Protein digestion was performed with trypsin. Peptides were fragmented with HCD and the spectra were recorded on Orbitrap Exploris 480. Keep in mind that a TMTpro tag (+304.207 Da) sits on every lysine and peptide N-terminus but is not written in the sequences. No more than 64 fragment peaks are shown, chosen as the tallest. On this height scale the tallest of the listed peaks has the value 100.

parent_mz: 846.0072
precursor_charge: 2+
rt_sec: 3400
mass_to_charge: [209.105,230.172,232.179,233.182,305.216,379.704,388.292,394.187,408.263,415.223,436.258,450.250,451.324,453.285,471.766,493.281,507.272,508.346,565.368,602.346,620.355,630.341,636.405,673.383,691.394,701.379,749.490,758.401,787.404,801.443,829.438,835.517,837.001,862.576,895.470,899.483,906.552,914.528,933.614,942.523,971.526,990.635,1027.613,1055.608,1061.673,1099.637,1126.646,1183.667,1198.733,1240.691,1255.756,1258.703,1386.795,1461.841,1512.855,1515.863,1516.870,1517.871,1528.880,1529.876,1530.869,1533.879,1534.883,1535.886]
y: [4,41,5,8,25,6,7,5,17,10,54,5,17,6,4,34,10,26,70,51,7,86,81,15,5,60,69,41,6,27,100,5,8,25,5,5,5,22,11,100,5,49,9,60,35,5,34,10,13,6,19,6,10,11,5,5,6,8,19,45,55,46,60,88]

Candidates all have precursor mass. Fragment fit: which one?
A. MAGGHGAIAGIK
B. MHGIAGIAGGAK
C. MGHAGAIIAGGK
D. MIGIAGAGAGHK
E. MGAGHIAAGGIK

Choice C (MGHAGAIIAGGK).

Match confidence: very strong, 99%
Annotated peaks: 209.105 = internal HA, 305.216 = cleaved tag, 408.263 = a1, 415.223 = b6++, 436.258 = b1, 451.324 = y1, 471.766 = b7++, 493.281 = b2, 508.346 = y2, 565.368 = y3, 602.346 = a3, 630.341 = b3, 636.405 = y4, 673.383 = a4, 701.379 = b4, 749.490 = y5, 758.401 = b5, 801.443 = a6, 829.438 = b6, 837.001 = precursor-H2O++, 862.576 = y6, 914.528 = a7, 933.614 = y7, 942.523 = b7, 990.635 = y8, 1027.613 = a8, 1055.608 = b8, 1061.673 = y9, 1126.646 = b9, 1183.667 = b10, 1198.733 = y10, 1240.691 = b11, 1255.756 = y11